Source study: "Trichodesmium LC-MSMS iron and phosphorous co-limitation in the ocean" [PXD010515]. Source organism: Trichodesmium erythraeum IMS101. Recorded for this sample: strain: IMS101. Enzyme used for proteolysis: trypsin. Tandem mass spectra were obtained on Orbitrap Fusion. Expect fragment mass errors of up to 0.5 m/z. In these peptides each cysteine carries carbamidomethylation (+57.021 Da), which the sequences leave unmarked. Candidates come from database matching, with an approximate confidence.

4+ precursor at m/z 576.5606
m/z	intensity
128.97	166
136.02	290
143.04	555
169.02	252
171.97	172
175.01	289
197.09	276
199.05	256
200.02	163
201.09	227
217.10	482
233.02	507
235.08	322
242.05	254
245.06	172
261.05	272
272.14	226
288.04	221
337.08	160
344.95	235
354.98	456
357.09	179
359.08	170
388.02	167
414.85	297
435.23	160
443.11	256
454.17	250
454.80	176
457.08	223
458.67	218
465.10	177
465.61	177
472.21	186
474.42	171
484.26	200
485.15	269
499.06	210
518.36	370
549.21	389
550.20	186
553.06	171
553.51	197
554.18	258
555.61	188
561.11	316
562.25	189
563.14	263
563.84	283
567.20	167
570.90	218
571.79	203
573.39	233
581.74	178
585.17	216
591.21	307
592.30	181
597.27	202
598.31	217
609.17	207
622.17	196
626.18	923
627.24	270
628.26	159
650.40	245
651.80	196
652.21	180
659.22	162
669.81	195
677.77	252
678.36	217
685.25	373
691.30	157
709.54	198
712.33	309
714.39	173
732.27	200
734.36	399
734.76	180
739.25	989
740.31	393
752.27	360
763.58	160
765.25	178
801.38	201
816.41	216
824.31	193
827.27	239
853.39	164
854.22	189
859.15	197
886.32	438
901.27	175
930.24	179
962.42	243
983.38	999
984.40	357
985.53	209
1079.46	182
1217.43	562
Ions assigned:
- y1, 175.01
- y6, 626.18
- y7, 739.25
- y8, 886.32
- y9, 983.38
- y10^2, 561.11
- y11, 1217.43
- y16^2, 901.27
- b2, 242.05
- b3, 354.98
- b12^2, 709.54
- y2-NH3, 245.06
- y4-NH3, 465.10
- b3-H2O, 337.08
- b4-NH3, 485.15
- b5-H2O, 597.27
- b6-H2O, 712.33
- y11^2 or y6-NH3, 609.17
- immonium Y, 136.02
- y6 M+1, 627.24
- y7 M+1, 740.31
- y9 M+1, 984.40
Best match: QLLFIDDKIPHPFLGSGYSR, 99%
Modifications: none
Molecular formula: C108H163N27O29
Theoretical neutral mass: 2302.2110 Da
Share of listed intensity explained: 32%
Bonds covered: 10 of 19
Protein match: Glycosyl transferase, family 2 (Tery_0115, Q11A62)
Residues: 519-538
Protein's organism: Trichodesmium erythraeum
Precursor neutral mass: 2302.213 Da
Order not fixed by the main ion series: Q1-L2, I5-I9, G15-S19